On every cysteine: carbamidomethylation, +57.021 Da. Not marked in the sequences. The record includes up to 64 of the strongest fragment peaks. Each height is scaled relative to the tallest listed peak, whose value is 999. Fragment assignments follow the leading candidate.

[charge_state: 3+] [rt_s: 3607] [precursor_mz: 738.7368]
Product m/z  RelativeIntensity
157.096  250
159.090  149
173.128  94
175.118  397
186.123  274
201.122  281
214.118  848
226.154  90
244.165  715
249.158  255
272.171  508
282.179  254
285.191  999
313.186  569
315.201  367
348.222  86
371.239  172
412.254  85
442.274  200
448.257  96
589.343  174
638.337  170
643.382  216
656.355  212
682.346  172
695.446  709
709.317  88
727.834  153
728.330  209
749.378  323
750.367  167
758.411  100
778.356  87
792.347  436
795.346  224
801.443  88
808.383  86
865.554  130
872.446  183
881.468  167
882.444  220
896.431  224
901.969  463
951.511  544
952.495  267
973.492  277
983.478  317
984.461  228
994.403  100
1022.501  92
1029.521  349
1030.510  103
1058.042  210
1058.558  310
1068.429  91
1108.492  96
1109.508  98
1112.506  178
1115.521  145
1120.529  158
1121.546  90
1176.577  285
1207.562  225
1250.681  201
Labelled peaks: y2 +PK 244.17; y3 +A 315.20; y7 695.45; y7^2+ 348.22; y9 +GI 865.55; y19^2+ 901.97; y20^2+ +V 951.51; b2 +VG 157.10; b3 +G 214.12; b4 +V 313.19; b5 +V 412.25; y2-H2O 226.15; a3 186.12; a4 285.19; internal PIA 282.18
Potential peptides: {"VGGVVSDVNHGVGGDGIPIAVAPK": "90%"}
Elemental formula: C97H160N28O31
Monoisotopic mass: 2213.1804 Da
Precursor error: +3.7 ppm
Share of listed intensity explained: 40%
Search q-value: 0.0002
Protein match: Adenylate kinase 7 (A0A7M7R521)
Protein positions: 9-32
Species: Nasonia vitripennis
Order not shown by the fragments: V1-G2, S6-D15, G16-I17, P18-V21, P23-K24

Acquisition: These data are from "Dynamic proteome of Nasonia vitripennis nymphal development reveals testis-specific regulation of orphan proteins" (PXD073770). Sample from Nasonia vitripennis. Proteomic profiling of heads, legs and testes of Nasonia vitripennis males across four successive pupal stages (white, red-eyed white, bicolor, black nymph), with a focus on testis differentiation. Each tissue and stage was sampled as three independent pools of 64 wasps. The digest was prepared with trypsin. The instrument was Q Exactive HF.